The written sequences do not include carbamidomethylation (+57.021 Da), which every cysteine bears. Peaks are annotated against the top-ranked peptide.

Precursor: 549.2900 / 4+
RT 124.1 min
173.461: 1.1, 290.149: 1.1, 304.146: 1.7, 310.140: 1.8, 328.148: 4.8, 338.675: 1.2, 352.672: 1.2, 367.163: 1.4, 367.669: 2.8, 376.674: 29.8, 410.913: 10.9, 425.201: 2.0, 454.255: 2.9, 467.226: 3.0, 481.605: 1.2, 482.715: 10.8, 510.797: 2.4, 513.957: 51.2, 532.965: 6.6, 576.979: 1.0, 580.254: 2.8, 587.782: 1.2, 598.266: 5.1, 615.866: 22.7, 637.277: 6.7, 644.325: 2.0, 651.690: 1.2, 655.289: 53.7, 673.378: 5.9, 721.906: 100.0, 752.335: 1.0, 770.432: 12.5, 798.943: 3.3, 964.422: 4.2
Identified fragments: 310.140 [int PPD], 328.148 [b6 2+], 367.163 [int GPPD], 367.669 [b7-H2O 2+], 376.674 [b7 2+], 410.913 [y11 3+], 425.201 [b8 2+], 454.255 [y8 2+], 467.226 [b4], 481.605 [y13 3+], 482.715 [b9 2+], 510.797 [y9 2+], 513.957 [y14 3+], 532.965 [y15 3+], 580.254 [b5-H2O], 587.782 [b11 2+], 598.266 [b5], 615.866 [y11 2+], 637.277 [b6-H2O], 644.325 [b12 2+], 655.289 [b6], 673.378 [y12 2+], 721.906 [y13 2+], 752.335 [b7], 770.432 [y14 2+], 798.943 [y15 2+], 964.422 [b9]
Matches: {"THVEMGPPDPILGVTEAFKR": "90%"}
Mods: none
Matched intensity: 98%
Precursor neutral mass: 2193.131 Da

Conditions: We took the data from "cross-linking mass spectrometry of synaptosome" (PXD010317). Sample organism: Mus musculus. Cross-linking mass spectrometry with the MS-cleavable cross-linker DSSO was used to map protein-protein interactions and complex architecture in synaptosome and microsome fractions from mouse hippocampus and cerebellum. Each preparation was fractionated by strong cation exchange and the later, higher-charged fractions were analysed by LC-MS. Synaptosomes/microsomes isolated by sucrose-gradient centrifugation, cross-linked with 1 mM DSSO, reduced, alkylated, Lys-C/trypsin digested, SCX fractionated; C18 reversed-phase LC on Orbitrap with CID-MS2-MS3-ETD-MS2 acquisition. Sample details: run type: fraction series; strain: C57BL/6; material: cerebellum; extract: synaptosome fraction; treatment: DSSO cross-linking; fraction: SCX fraction 18. The protease used was trypsin. The instrument was LTQ Orbitrap Elite, and the fragmentation method was CID.